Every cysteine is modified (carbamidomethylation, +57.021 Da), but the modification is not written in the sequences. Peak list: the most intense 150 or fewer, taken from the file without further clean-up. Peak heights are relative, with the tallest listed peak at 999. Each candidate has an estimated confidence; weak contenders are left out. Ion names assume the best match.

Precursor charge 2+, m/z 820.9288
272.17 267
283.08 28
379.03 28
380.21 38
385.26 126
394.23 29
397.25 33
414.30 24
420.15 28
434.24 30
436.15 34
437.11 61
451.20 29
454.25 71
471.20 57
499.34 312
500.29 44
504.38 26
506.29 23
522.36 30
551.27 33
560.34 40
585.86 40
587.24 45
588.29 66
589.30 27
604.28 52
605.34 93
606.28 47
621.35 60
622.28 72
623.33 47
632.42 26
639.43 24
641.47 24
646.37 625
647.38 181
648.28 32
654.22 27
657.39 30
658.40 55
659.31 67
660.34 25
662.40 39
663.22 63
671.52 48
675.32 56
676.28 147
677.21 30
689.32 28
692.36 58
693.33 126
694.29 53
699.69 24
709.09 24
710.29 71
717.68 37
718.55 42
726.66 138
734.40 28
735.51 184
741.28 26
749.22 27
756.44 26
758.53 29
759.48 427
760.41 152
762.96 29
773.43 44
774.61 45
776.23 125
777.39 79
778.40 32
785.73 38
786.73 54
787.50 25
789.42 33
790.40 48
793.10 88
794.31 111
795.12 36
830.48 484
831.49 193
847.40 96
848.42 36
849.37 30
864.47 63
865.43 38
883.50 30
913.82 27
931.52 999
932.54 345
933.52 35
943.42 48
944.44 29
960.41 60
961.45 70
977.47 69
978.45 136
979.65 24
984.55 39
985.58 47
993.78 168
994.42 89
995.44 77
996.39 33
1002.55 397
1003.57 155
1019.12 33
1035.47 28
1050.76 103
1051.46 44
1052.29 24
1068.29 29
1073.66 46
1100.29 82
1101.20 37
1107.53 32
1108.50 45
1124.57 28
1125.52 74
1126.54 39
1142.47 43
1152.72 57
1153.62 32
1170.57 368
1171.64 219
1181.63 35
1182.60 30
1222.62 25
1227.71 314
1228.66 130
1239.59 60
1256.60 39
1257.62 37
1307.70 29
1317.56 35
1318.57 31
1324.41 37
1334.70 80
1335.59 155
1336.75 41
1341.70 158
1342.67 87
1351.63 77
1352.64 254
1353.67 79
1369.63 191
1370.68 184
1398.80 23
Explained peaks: 272.17 (y2 or a3), 283.08 (b3-NH3), 385.26 (y3), 454.25 (b5-NH3), 471.20 (b5), 499.34 (y4), 500.29 (y4 isotope), 551.27 (b6-NH3), 605.34 (y12-H2O(2+)), 621.35 (b7-H2O), 622.28 (b7-NH3), 646.37 (y5), 647.38 (y5 isotope), 692.36 (b8-H2O), 693.33 (b8-NH3), 694.29 (b8-NH3 isotope), 710.29 (b8), 735.51 (y14(2+)), 759.48 (y6), 760.41 (y6 isotope), 794.31 (b9-NH3), 795.12 (b9-NH3 isotope), 830.48 (y7), 831.49 (y7 isotope), 864.47 (b10-H2O), 931.52 (y8), 932.54 (y8 isotope), 977.47 (b11-H2O), 978.45 (b11-NH3), 984.55 (y9-H2O), 985.58 (y9-NH3), 1002.55 (y9), 1003.57 (y9 isotope), 1073.66 (y10), 1124.57 (b12-H2O), 1125.52 (b12-NH3), 1126.54 (b12-NH3 isotope), 1142.47 (b12), 1170.57 (y11), 1171.64 (y11 isotope), 1227.71 (y12), 1228.66 (y12 isotope), 1239.59 (b13-NH3), 1256.60 (b13), 1257.62 (b13 isotope), 1341.70 (y13), 1342.67 (y13 isotope), 1351.63 (b14-H2O), 1352.64 (b14-NH3), 1353.67 (b14-NH3 isotope), 1369.63 (b14), 1370.68 (b14 isotope)
Assignment: GNQNGPAATALFNIPR
Conf.: almost certain
Mods: none | Molecular formula: C71H113N23O22 | Calculated monoisotopic mass: 1639.8431 Da | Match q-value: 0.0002 | From protein: Flagellum-adhesion glycoprotein (TCDM_03244, V5BP43) | Position in protein: 115-130 | Species: Trypanosoma cruzi | Observed mass: 1639.843 Da

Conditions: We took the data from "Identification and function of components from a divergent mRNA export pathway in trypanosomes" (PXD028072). Species of origin: Trypanosoma cruzi Dm28c. Conditions of this sample: strain: Dm28c; genotype: wild type. Protease used: trypsin. The spectra were recorded on LTQ Orbitrap XL ETD. Fragment tolerance: 0.5 m/z.